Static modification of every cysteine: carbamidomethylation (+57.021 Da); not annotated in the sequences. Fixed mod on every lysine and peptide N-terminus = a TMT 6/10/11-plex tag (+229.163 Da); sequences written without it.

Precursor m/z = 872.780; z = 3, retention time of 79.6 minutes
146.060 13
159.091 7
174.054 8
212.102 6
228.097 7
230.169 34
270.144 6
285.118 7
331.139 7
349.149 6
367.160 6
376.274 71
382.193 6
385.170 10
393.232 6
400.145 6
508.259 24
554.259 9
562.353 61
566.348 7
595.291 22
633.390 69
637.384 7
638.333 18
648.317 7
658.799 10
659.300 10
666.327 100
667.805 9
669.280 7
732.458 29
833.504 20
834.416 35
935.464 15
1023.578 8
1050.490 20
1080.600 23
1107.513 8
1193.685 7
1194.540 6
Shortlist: {"YDSAPATDGSGTALGW(kyn)TVAWK": 0.90}
Theoretical neutral mass: 2615.3273 Da
Species: Streptomyces avidinii
Observed mass: 2615.318 Da
Stretches of unproven order: P5-A6, G11-A13
Marked peaks: 376.274 (y1), 562.353 (y2), 633.390 (y3), 732.458 (y4), 833.504 (y5), 1023.578 (y6), 1080.600 (y7), 1193.685 (y8), 393.232 (b1), 508.259 (b2), 595.291 (b3), 666.327 (b4), 834.416 (b6), 935.464 (b7), 1050.490 (b8), 1107.513 (b9), 1194.540 (b10), 648.317 (b4-H2O), 638.333 (a4), 270.144 (int PAT), 331.139 (int GW(kyn)T-H2O), 349.149 (int GW(kyn)T), 385.170 (int PATD), 159.091 (imm(W)), 230.169 (whole tag)

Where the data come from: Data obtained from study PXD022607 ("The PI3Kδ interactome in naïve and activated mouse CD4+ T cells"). Sample species: Mus musculus. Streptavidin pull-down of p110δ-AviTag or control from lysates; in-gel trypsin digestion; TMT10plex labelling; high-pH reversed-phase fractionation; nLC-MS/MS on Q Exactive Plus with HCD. Recorded for this sample: material: CD4+ T cell blasts; extract: streptavidin affinity purification; mixed: p110δ-AviTag vs control pull-down, unstimulated vs TCR-stimulated. Protease used: trypsin. MS2 spectra: HCD, acquired on Q Exactive Plus.